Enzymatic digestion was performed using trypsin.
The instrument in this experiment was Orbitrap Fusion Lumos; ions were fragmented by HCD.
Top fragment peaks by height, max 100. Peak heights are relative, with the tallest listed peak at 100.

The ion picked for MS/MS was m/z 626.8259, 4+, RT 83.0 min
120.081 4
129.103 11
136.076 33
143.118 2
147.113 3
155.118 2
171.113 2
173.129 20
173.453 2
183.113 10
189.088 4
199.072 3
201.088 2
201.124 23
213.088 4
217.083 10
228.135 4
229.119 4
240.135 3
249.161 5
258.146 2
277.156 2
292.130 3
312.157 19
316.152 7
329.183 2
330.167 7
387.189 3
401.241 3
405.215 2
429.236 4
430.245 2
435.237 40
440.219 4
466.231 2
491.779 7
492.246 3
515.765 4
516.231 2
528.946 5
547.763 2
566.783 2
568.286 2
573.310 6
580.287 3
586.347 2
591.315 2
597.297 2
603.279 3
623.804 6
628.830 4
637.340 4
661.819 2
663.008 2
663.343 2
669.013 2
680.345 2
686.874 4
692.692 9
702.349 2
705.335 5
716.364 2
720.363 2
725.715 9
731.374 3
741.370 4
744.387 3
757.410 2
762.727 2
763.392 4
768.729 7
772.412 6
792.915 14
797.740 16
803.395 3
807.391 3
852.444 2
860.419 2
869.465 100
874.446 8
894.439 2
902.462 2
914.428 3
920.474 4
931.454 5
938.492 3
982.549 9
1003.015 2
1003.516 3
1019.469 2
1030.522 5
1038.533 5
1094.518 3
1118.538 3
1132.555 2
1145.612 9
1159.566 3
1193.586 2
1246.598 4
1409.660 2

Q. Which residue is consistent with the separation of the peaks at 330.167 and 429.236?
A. A residue mass of 99.068, that of valine (V), matches the observed gap of 99.069.

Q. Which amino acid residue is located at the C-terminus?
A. K, lysine.

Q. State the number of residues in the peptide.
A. Residue count: 21.

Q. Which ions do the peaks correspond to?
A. 129.103 is y1-H2O, 136.076 is imm. Y, 143.118 is int(VA-CO), 147.113 is y1, 171.113 is int(VA), 173.129 is a2, 183.113 is b2-H2O, 189.088 is int(SE-CO), 199.072 is int(SE-H2O), 201.088 is int(AE), 201.124 is b2, 213.088 is int(PD), 217.083 is int(SE), 228.135 is int(VQ), 229.119 is int(EV), 249.161 is int(YL-CO), 258.146 is y6 3+, 277.156 is int(YL), 292.130 is int(QY), 312.157 is b3-H2O, 316.152 is int(SEV), 329.183 is int(AEK), 330.167 is b3, 387.189 is int(SEVA), 401.241 is a4, 405.215 is int(QYL), 429.236 is b4, 430.245 is y3, 435.237 is y7 2+, 440.219 is int(PDVQ), 491.779 is y8 2+, 492.246 is int(AEKY), 528.946 is y13 3+, 566.783 is b10 2+, 573.310 is y9 2+, 586.347 is y4, 603.279 is int(PDVQY), 628.830 is y10-NH3 2+, 637.340 is y10 2+, 669.013 is y16 3+, 680.345 is b12 2+, 686.874 is y11 2+, 692.692 is y17 3+, 716.364 is int(PDVQYL), 725.715 is y18 3+, 744.387 is y12 2+, 757.410 is b7, 768.729 is y19 3+, 772.412 is y6, 792.915 is y13 2+, 797.740 is y20 3+, 852.444 is y7-NH3, 869.465 is y7, 874.446 is y14 2+, 902.462 is b8-H2O, 920.474 is b8, 938.492 is y15 2+, 982.549 is y8, 1003.015 is y16 2+, 1003.516 is y16 2+ 13C, 1038.533 is y17 2+, 1132.555 is b10, 1145.612 is y9

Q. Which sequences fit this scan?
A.
- ISEVAEKYPDVQYLPGERPWK: 99%

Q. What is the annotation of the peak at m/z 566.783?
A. The ion b10 2+ accounts for m/z 566.783: the first 10 residues (ISEVAEKYPD), charge 2+.